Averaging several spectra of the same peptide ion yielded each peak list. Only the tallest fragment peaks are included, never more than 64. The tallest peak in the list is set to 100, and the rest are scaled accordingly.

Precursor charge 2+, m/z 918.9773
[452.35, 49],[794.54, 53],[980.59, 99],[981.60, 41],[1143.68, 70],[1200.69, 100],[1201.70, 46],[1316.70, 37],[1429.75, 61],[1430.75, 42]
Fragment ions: 1200.69 y11, 980.59 y9, 1143.68 y10, 1429.75 y13, 794.54 y7, 452.35 y4, 1201.70 y11 isotope, 1430.75 y13 isotope, 981.60 y9 isotope
Best hit: FLFNN[Deamidated]GYADQITSVL[Label:13C(6)]K
Confidence: moderate
Also possible: FLFN[Deamidated]NGYADQITSVL[Label:13C(6)]K - very weak
Same sequence; the site is what is uncertain.
Protein match: Bifunctional aldehyde-alcohol dehydrogenase AdhE (adhE, P0A9Q7); Organism: Escherichia coli

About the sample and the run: Organism: Escherichia coli. How were the ions fragmented? By HCD. MS2 resolution: low (0.5 m/z tolerance).